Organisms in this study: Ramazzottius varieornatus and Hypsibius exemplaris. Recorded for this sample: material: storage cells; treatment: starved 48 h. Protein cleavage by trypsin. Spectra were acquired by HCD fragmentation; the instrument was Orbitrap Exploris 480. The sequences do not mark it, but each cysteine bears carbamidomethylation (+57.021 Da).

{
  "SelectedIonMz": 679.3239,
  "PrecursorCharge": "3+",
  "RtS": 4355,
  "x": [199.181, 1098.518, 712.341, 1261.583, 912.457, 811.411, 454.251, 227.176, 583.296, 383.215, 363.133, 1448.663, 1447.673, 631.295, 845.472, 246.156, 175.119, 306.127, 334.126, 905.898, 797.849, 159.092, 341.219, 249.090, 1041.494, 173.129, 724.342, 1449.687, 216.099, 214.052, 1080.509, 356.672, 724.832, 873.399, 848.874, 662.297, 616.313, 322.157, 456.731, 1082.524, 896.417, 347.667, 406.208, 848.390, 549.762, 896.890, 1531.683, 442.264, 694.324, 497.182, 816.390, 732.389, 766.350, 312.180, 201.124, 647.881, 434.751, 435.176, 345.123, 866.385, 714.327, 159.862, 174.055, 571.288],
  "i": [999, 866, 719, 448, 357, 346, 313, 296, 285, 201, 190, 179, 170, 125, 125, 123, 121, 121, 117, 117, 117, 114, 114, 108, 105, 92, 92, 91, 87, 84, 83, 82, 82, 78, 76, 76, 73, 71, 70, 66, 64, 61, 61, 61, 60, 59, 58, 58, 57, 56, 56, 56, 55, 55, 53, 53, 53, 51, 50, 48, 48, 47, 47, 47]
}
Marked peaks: y1 +R = 175.119 | y2 +A = 246.156 | y3 +H = 383.215 | y4 +A = 454.251 | y5 +E = 583.296 | y6 +E = 712.341 | y6 2+ = 356.672 | y7 +V = 811.411 | y7 2+ = 406.208 | y8 +T = 912.457 | y8 2+ = 456.731 | y9 +E = 1041.494 | y10 +G = 1098.518 | y10 2+ = 549.762 | y11 +Y = 1261.583 | y11 2+ = 631.295 | y12 +W = 1447.673 | y12 2+ = 724.342 | y13 2+ +M(ox) = 797.849 | y14 2+ +T = 848.390 | b2 +LI = 227.176 | b3 +N = 341.219 | b4 +T = 442.264 | y6-H2O = 694.324 | y6-H2O 2+ = 347.667 | y10-H2O = 1080.509 | y15-NH3 2+ = 896.890 | b5-H2O = 571.288 | a2 = 199.181 | int TV-CO = 173.129 | int TV = 201.124 | int NT = 216.099 | int TM(ox) = 249.090 | int NTM(ox)-H2O = 345.123 | int NTM(ox) = 363.133 | int M(ox)WY = 497.182 | W immonium = 159.092
Potential peptides:
1) LINTM(ox)WYGETVEEAHAR [0.99]
Theoretical neutral mass: 2034.9469 Da
Precursor mass error: +1.4 ppm
Cleavages seen: 15 of 16
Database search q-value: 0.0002
Taxon: Ramazzottius varieornatus
Residues whose order the peaks leave open: none